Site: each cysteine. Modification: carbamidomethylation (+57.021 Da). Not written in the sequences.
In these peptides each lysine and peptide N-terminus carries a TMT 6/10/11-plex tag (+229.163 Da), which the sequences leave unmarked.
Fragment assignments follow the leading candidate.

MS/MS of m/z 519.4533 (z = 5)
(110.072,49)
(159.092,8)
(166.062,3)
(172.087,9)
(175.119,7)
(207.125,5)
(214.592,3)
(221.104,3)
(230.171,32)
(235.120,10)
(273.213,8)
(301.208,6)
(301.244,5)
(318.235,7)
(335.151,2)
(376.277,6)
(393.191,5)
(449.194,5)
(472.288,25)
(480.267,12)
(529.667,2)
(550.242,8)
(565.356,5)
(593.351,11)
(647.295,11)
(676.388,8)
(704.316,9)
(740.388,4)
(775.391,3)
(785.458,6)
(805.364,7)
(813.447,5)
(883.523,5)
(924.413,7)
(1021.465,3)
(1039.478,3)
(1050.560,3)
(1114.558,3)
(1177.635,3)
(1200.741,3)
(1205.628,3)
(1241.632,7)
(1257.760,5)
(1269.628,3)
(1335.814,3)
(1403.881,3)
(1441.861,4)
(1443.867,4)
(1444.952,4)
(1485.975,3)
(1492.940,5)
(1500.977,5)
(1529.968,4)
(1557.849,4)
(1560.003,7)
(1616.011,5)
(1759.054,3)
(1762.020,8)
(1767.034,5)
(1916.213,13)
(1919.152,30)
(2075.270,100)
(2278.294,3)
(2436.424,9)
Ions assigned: 110.072 [Imm-H], 159.092 [Imm-W], 175.119 [y1], 230.171 [tag ion], 335.151 [y2], 393.191 [int. HPGT], 449.194 [y3], 480.267 [b2], 550.242 [y4], 565.356 [a3], 593.351 [b3], 647.295 [y5], 676.388 [b4-CH4SO], 704.316 [y6], 740.388 [b4], 805.364 [y7], 813.447 [b5-CH4SO], 924.413 [y8-H2O], 1021.465 [y9-H2O], 1039.478 [y9], 1114.558 [b8-H2O], 1205.628 [b9-CH4SO], 1241.632 [a9], 1269.628 [b9]
Ranked matches: {"YSIM[Oxidation]HPGTHVWPHTGPTNCR": "99%"}
Formula: C111[13C]4H170N33[15N]O31S2; Calculated mass: 2592.2317 Da; Precursor mass error: -0.6 ppm; Intensity explained: 39%; Backbone bonds with an ion: 12 of 19; Protein's organism: Homo sapiens; Order not shown by the fragments: Y1-S2, H5-H9, V10-W11, P12-H13

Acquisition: Biological source: Homo sapiens. The protease here was trypsin. Instrument: Q Exactive HF-X. Fragment peaks have been charge-reduced to 1+ wherever their charge could be determined.